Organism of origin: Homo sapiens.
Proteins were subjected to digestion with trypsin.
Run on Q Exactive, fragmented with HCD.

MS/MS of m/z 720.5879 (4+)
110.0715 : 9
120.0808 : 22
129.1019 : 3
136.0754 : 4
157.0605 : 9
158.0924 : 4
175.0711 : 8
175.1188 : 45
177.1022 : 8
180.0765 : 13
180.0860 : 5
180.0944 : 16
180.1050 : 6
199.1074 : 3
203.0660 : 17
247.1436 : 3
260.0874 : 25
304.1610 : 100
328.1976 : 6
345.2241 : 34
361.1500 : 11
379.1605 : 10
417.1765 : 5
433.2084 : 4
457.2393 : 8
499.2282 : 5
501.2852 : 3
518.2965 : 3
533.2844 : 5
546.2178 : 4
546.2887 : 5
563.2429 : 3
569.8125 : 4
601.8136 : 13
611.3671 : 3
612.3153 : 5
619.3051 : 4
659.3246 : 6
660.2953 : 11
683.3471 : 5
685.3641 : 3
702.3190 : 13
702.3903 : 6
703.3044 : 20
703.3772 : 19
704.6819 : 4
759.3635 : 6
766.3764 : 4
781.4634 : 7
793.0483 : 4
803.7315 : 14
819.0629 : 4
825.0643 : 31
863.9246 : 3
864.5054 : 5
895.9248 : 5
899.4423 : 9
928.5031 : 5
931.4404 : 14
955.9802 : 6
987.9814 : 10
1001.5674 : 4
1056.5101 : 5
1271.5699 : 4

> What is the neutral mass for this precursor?
M = (m/z − 1.00728) × 4 = 2878.322 Da.

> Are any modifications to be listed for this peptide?
Yes - carbamidomethylation on C11 and oxidation on M18.

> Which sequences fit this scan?
SDGFPTYHLAC[Carbamidomethyl]VVDDHHM[Oxidation]GISHVLR - 0.99

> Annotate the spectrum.
175.1188 y1+, 825.0643 y21+++, 260.0874 b3+, 120.0808 immonium F, 203.0660 b2+, 931.4404 y16++, 601.8136 y10++, 987.9814 y17++, 110.0715 immonium H, 899.4423 y16-CH4SO++, 175.0711 a2+, 781.4634 y7+, 955.9802 y17-CH4SO++, 659.3246 y11++, 864.5054 y8-CH4SO+, 499.2282 internal-PTYH, 928.5031 y8+, 612.3153 internal-PTYHL, 417.1765 internal-DGFP, 533.2844 y9++, 683.3471 internal-PTYHLA, 1056.5101 y18++, 895.9248 y15++, 158.0924 y1-NH3+, 766.3764 y13++, 569.8125 y10-CH4SO++, 136.0754 immonium Y, 704.6819 y18+++, 1001.5674 y9-CH4SO+, 501.2852 y9-CH4SO++, 863.9246 y15-CH4SO++, 611.3671 y5+

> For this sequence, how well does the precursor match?
Using the theoretical m/z of 720.5893, one obtains an error of -1.9 ppm.

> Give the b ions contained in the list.
b2 and b3.